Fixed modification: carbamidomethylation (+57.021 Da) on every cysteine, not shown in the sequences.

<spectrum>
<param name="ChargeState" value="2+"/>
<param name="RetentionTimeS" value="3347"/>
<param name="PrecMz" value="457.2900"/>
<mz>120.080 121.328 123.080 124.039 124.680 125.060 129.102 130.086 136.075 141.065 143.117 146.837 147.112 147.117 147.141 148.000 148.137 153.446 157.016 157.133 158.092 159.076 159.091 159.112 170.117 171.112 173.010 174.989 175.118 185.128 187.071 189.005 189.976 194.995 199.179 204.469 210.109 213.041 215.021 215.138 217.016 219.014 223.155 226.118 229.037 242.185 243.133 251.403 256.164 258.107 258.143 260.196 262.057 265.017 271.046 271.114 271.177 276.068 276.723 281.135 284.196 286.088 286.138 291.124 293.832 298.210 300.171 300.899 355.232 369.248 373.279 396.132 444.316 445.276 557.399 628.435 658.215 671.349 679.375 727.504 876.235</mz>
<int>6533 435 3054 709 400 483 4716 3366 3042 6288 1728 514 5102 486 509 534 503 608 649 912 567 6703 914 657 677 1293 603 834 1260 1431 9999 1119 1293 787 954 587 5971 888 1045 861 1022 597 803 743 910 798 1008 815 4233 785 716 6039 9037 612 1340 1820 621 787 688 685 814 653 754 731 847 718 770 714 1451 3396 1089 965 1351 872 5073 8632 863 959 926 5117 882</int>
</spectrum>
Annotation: 187.071 [b2+], 628.435 [y6+], 159.076 [a2+], 260.196 [y2+], 727.504 [y7+], 147.112 [y1+], 557.399 [y5+], 129.102 [y1-H2O+], 256.164 [internal ALA], 369.248 [internal ALAI], 130.086 [y1-NH3+], 355.232 [internal VALA], 444.316 [y4+], 373.279 [y3+], 284.196 [internal VAL], 242.185 [y2-H2O+], 286.138 [b3+], 298.210 [internal LAI], 258.143 [a3+]
Call: GEVALAIIK (very strong)
Modifications: none; Chemical formula: C42H76N10O12; Explained intensity: 47%; From protein: AP-3 complex subunit beta (APL6, P46682); Position in protein: 171-179; Organism: Saccharomyces cerevisiae; Precursor neutral mass: 912.565 Da; Order taken from the database: G1-E2

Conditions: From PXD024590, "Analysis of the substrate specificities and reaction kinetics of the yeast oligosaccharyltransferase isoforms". Sample origin: Saccharomyces cerevisiae. The sample: strain: BY4742 derivative; material: purified oligosaccharyltransferase complex; genotype: OST3 complex only (ost6 deletion, OST3 overexpression, OST4-1D4 tag); extract: tryptic peptides, EndoH deglycosylated. Proteolysis was carried out with trypsin. The measurements used Q Exactive as the mass spectrometer and HCD for fragmentation.